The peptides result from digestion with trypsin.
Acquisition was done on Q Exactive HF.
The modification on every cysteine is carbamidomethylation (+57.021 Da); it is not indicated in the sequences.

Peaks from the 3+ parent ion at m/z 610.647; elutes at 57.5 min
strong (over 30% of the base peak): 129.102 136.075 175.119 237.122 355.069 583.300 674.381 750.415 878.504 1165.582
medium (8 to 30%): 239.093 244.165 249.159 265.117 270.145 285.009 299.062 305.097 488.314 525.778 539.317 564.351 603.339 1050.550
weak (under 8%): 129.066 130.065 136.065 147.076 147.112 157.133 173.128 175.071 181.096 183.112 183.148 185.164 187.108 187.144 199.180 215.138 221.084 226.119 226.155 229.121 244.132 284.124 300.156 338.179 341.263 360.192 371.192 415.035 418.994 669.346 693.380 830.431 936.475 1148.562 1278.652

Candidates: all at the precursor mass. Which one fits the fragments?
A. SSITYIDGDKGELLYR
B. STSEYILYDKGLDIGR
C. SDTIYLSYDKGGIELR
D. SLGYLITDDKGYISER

A
Matches (b and y ions) = 12 for A, 1 for B, 3 for C and 1 for D.

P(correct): 0.99
Interpreted peaks: 175.119 -> y_1; 338.179 -> y_2; 564.351 -> y_4; 693.380 -> y_5; 750.415 -> y_6; 878.504 -> y_7; 1050.550 -> y_9; 525.778 -> y_9 2+; 1165.582 -> y_10; 583.300 -> y_10 2+; 1278.652 -> y_11; 175.071 -> b_2; 1148.562 -> y_10-NH3; 270.145 -> b_3-H2O; 371.192 -> b_4-H2O; 147.076 -> a_2; 300.156 -> internal GEL; 136.075 -> immonium Y